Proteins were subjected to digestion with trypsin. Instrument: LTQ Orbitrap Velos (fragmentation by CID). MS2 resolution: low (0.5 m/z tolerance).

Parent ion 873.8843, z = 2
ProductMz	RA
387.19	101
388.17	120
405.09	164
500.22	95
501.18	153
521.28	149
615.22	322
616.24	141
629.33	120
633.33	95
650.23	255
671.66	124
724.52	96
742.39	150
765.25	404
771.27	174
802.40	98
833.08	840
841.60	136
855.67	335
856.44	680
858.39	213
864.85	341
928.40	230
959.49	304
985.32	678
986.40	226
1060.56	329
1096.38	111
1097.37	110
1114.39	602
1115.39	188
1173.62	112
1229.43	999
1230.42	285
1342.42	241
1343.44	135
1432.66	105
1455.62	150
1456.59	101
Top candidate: QYLIDEGYDEAM(+15.99)GAR
Match probability: 99%
PTMs: oxidation on M12
Formula: C74H111N19O28S
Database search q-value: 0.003
Measured neutral mass: 1745.754 Da
Peak identities:
b3-18: 387.19
b3-17: 388.17
b3: 405.09
b4-18: 500.22
b4-17: 501.18
y5: 521.28
b5-18 or y11(2+): 615.22
b5: 633.33
y6: 650.23
y12(2+): 671.66
y7: 765.25
b7-17: 802.40
prec-18(2+): 864.85
y8: 928.40
y9: 985.32
y9 iso1: 986.40
y10-18: 1096.38
y10: 1114.39
y10 iso1: 1115.39
y11: 1229.43
y11 iso1: 1230.42
y12: 1342.42
y12 iso1: 1343.44
y13: 1455.62
y13 iso1: 1456.59